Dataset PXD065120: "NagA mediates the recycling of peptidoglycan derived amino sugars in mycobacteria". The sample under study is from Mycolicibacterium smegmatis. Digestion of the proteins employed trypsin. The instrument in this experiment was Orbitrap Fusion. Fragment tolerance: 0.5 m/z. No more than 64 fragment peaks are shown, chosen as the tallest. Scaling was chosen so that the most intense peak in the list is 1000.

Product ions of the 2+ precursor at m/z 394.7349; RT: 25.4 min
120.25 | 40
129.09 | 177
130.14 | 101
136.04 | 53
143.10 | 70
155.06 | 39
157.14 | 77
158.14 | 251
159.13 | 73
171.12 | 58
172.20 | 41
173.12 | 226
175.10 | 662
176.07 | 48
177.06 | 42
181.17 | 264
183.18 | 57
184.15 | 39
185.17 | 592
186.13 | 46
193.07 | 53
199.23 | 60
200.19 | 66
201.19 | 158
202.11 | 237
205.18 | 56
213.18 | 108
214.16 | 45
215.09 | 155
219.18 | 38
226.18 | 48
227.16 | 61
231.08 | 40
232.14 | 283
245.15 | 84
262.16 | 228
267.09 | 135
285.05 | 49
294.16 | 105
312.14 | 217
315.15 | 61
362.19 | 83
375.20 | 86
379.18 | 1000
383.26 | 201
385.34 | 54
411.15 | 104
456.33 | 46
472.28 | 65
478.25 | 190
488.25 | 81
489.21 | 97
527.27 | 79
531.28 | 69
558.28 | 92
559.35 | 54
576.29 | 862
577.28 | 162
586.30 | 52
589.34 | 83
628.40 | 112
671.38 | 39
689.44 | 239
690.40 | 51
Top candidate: VLSNLSR (0.90)
Formula: C33H61N11O11
Monoisotopic mass: 787.4552 Da
Mass error: +0.1 ppm
Measured neutral mass: 787.455 Da
Fragment ions: 576.29 (y5) | 175.10 (y1) | 185.17 (a2) | 689.44 (y6) | 262.16 (y2) | 577.28 (y5 iso1) | 213.18 (b2) | 489.21 (y4) | 558.28 (y5-H2O) | 375.20 (y3) | 245.15 (y2-NH3 or y4^2) | 527.27 (b5) | 157.14 (y1-H2O) | 472.28 (y4-NH3) | 690.40 (y6 iso1) | 671.38 (y6-H2O)